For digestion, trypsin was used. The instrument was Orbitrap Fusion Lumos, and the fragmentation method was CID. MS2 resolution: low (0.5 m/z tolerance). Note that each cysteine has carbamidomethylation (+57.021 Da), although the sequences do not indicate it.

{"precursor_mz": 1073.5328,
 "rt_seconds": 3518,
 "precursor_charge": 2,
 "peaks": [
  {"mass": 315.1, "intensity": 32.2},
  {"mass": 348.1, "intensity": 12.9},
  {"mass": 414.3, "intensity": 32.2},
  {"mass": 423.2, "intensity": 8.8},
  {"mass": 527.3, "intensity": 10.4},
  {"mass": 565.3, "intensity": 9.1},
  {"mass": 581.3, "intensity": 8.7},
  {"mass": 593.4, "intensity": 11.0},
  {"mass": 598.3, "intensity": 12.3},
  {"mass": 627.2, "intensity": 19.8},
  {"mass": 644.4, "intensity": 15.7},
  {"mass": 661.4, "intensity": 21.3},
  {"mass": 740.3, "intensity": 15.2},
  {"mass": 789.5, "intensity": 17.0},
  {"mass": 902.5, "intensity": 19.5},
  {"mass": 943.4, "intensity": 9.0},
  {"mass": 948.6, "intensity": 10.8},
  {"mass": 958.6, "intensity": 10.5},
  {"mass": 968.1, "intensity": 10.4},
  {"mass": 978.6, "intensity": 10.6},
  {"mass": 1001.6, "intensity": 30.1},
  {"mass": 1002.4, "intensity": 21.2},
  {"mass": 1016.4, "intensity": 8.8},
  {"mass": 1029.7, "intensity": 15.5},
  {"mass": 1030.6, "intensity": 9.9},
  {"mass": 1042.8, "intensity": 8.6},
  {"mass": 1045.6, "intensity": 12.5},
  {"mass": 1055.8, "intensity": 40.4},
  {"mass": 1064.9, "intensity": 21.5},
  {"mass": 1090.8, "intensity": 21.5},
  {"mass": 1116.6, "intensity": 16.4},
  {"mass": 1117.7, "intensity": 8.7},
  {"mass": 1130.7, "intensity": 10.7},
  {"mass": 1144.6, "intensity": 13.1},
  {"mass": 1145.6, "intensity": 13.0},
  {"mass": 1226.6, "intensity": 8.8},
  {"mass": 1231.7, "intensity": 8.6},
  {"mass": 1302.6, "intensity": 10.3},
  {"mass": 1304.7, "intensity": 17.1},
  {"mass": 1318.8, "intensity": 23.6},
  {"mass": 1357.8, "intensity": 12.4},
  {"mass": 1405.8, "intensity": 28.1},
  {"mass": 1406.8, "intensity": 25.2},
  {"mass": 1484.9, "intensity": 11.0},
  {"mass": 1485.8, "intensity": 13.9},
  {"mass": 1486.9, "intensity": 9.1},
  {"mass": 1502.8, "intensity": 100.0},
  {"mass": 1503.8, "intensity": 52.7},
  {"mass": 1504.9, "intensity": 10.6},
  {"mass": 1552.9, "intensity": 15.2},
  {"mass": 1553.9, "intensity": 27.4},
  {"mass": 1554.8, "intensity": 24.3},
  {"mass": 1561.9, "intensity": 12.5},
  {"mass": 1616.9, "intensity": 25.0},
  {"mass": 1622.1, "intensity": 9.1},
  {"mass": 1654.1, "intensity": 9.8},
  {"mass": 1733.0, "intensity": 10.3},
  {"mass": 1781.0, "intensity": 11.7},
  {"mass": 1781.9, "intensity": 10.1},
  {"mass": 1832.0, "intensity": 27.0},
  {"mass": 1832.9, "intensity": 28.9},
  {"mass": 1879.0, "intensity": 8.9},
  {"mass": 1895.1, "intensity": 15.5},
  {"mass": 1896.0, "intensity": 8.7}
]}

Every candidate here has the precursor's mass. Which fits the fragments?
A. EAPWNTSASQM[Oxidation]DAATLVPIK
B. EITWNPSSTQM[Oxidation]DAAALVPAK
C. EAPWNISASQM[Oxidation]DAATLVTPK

B, namely EITWNPSSTQM[Oxidation]DAAALVPAK.

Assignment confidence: near certain, 99%
Identified fragments:
- 315.1: y3
- 414.3: y4
- 644.4: b5
- 1016.4: b9
- 1064.9: precursor-H2O^2
- 1116.6: a10
- 1130.7: y11
- 1144.6: b10
- 1231.7: y12
- 1318.8: y13
- 1405.8: y14
- 1406.8: y14 iso1
- 1485.8: y15-NH3
- 1486.9: y15-NH3 iso1
- 1502.8: y15
- 1503.8: y15 iso1
- 1616.9: y16
- 1733.0: b16
- 1832.0: b17
- 1832.9: b17 iso1